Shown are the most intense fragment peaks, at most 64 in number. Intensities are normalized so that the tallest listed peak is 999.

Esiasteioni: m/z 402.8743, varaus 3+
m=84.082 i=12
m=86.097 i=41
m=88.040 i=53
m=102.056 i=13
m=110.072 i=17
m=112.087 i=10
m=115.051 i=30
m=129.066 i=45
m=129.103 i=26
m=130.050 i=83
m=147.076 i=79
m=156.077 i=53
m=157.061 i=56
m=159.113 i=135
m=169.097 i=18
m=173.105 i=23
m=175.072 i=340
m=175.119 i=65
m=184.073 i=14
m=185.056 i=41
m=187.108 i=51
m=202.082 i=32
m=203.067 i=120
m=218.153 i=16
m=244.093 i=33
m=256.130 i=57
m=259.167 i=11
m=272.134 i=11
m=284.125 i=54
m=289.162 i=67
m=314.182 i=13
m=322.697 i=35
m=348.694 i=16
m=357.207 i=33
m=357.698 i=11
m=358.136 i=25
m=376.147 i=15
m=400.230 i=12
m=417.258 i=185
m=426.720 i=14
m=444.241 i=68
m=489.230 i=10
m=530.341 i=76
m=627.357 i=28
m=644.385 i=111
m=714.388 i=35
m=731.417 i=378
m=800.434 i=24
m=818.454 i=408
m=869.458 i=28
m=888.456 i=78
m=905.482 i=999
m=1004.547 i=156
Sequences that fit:
1) DSVSSSNIKNR	99%
Modifications: none | Formula: C47H83N17O20 | Theoretical neutral mass: 1205.6000 Da | Mass error: +0.9 ppm | Intensity explained: 85% | Source protein: Nuclear cap-binding protein subunit 3 (NCBP3, Q53F19) | Measured neutral mass: 1205.601 Da
Fragment matches:
m=84.082 i=12 "immonium K-NH3"
m=86.097 i=41 "immonium L/I"
m=88.040 i=53 "a1"
m=102.056 i=13 "unknown"
m=110.072 i=17 "unknown"
m=112.087 i=10 "immonium R-NH3"
m=115.051 i=30 "unknown"
m=129.066 i=45 "unknown"
m=129.103 i=26 "unknown"
m=130.050 i=83 "unknown"
m=147.076 i=79 "unknown"
m=156.077 i=53 "unknown"
m=157.061 i=56 "unknown"
m=159.113 i=135 "internal SV-CO"
m=169.097 i=18 "internal SV-H2O"
m=173.105 i=23 "unknown"
m=175.072 i=340 "a2"
m=175.119 i=65 "y1"
m=184.073 i=14 "internal SN-H2O"
m=185.056 i=41 "b2-H2O"
m=187.108 i=51 "internal SV"
m=202.082 i=32 "internal SN"
m=203.067 i=120 "b2"
m=218.153 i=16 "unknown"
m=244.093 i=33 "unknown"
m=256.130 i=57 "unknown"
m=259.167 i=11 "unknown"
m=272.134 i=11 "y2-NH3"
m=284.125 i=54 "b3-H2O"
m=289.162 i=67 "y2"
m=314.182 i=13 "y5-NH3++"
m=322.697 i=35 "y5++"
m=348.694 i=16 "unknown"
m=357.207 i=33 "y6-H2O++"
m=357.698 i=11 "y6-NH3++"
m=358.136 i=25 "unknown"
m=376.147 i=15 "internal SSSN"
m=400.230 i=12 "y3-NH3"
m=417.258 i=185 "y3"
m=426.720 i=14 "unknown"
m=444.241 i=68 "y8-H2O++"
m=489.230 i=10 "unknown"
m=530.341 i=76 "y4"
m=627.357 i=28 "y5-NH3"
m=644.385 i=111 "y5"
m=714.388 i=35 "y6-NH3"
m=731.417 i=378 "y6"
m=800.434 i=24 "y7-H2O"
m=818.454 i=408 "y7"
m=869.458 i=28 "unknown"
m=888.456 i=78 "y8-NH3"
m=905.482 i=999 "y8"
m=1004.547 i=156 "y9"

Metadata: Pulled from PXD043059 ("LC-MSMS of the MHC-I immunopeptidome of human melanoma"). This one is from Homo sapiens. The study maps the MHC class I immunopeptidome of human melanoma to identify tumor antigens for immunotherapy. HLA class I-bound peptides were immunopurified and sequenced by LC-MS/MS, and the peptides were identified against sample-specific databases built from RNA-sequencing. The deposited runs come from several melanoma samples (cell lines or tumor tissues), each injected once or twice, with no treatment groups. Sample conditions: extract: MHC class I immunoprecipitated peptides. Sample preparation did not include digestion with a protease. Recorded on orbitrap.